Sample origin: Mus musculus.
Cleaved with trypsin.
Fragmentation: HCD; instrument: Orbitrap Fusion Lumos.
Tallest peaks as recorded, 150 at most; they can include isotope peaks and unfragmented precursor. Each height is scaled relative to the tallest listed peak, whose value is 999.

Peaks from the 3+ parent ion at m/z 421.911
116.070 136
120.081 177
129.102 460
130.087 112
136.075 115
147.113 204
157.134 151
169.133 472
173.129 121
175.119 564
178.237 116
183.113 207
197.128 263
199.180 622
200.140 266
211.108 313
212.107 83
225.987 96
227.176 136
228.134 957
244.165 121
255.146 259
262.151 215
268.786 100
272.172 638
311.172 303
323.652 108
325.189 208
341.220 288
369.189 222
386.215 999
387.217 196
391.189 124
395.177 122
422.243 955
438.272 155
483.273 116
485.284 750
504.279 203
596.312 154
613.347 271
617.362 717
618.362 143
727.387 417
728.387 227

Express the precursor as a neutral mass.
(m/z − 1.00728) × 3 = 1262.711 Da.

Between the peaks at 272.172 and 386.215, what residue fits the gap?
The distance between the peaks is 114.043, which fits the residue mass of asparagine (N), 114.043.

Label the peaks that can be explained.
y1 = 175.119, y2 = 272.172, y3 = 386.215, y4 = 485.284, y5 = 613.347, y6 = 727.387, b2 = 228.134, b3 = 341.220, b4 = 438.272, y2-NH3 = 255.146, y3-NH3 = 369.189, y5-NH3 = 596.312, b2-NH3 = 211.108, a2 = 200.140, int(PV-CO) = 169.133, int(PV) = 197.128, int(PVN) = 311.172, int(NIP) = 325.189, y3+i = 387.217, y6+i = 728.387

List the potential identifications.
LNIPVNQVNPR
ID confidence: 99%

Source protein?
Sodium/potassium-transporting ATPase subunit alpha-1 (Atp1a1, Q8VDN2), residues 648 to 658.

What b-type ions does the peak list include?
b2, b3 and b4.

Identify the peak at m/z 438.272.
The signal at m/z 438.272 corresponds to b4, namely the first 4 residues (LNIP), charge 1+.

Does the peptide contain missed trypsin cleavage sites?
No, none.